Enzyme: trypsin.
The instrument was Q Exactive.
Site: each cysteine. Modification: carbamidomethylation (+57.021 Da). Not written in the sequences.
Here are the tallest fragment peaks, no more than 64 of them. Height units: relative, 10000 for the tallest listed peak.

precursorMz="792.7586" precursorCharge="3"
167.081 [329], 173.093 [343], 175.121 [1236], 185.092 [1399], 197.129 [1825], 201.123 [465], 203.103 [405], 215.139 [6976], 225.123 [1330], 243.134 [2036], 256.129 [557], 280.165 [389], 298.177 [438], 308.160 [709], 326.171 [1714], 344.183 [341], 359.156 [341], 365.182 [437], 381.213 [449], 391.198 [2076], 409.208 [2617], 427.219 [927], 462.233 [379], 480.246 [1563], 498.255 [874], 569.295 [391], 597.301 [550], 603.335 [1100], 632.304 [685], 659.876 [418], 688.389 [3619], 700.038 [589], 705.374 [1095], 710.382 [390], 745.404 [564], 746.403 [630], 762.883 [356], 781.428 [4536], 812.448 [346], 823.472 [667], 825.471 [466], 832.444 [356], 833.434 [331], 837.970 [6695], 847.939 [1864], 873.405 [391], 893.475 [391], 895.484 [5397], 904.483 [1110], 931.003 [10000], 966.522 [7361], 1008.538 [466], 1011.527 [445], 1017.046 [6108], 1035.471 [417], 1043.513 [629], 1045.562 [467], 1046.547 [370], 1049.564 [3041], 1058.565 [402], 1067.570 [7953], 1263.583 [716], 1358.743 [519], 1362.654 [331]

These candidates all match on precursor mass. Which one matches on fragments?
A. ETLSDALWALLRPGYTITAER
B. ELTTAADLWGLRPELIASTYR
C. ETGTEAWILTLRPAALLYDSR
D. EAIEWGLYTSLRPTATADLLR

Answer: B
Matches among the b and y ions: 4 for A, 17 for B, 2 for C and 2 for D.

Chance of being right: 99%
Assigned peaks:
175.12,y1
597.30,y5
710.38,y6
823.47,y7
1049.56,y9
603.34,y10(2+)
659.88,y11(2+)
688.39,y12(2+)
781.43,y13(2+)
837.97,y14(2+)
895.48,y15(2+)
931.00,y16(2+)
966.52,y17(2+)
1017.05,y18(2+)
1067.57,y19(2+)
243.13,b2
344.18,b3
1358.74,y12-17
1008.54,y18-17(2+)
1058.57,y19-18(2+)
225.12,b2-18
326.17,b3-18
427.22,b4-18
498.26,b5-18
569.30,b6-18
1011.53,b19-17(2+)
215.14,a2
173.09,int. TA
185.09,int. TT-18
203.10,int. TT
359.16,int. TAAD